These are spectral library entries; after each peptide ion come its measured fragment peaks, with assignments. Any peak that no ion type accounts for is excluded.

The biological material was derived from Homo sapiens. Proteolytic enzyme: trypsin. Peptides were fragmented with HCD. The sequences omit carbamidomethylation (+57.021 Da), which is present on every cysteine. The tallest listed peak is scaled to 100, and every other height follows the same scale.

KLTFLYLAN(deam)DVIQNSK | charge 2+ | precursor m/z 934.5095
129.10 <47.7> y1-H2O
234.14 <20.2> y2
242.19 <19.3> b2
249.12 <19.4> int TF
331.16 <9.0> y3-NH3
343.23 <16.0> b3
344.20 <13.3> int LTF-H2O
348.19 <37.1> y3
362.21 <26.5> int LTF
458.23 <17.1> y4-H2O
459.22 <30.6> y4-NH3
476.24 <41.8> y4
490.30 <13.1> b4
525.27 <12.1> int TFLY
575.39 <24.4> a5
585.37 <9.8> b5-H2O
589.33 <29.3> y5
603.39 <38.9> b5
688.40 <32.3> y6
738.45 <14.1> a6
766.45 <37.4> b6
803.42 <43.3> y7
851.54 <10.4> a7
879.53 <38.3> b7
918.45 <83.5> y8
925.50 <11.2> parent-H2O²⁺
926.00 <16.0> parent-NH3²⁺
950.57 <27.5> b8
989.49 <100.0> y9
1065.60 <10.8> b9
1102.57 <62.3> y10
1180.62 <11.6> b10
1265.64 <74.7> y11
1279.69 <16.3> b11
1378.72 <23.5> y12
1392.78 <17.0> b12
1525.79 <15.2> y13
1626.85 <15.2> y14
Estimated probability: 0.99

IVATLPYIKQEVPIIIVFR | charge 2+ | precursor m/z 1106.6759
185.16 <10.4> a2
213.16 <16.5> b2
261.12 <19.9> int PY
367.23 <40.6> b4-H2O
374.21 <14.4> int LPY
385.24 <31.3> b4
480.32 <26.0> b5-H2O
498.33 <13.1> b5
740.43 <8.9> b7-H2O
857.56 <37.2> y7
858.01 <51.2> y14²⁺
914.56 <9.3> y15²⁺
956.63 <22.9> y8
1000.60 <13.4> y17²⁺
1085.68 <23.5> y9
1098.16 <8.5> parent-NH3²⁺
1213.73 <45.6> y10
1341.82 <51.4> y11
1454.90 <15.8> y12
1617.96 <9.9> y13
1715.03 <100.0> y14
Estimated probability: 0.99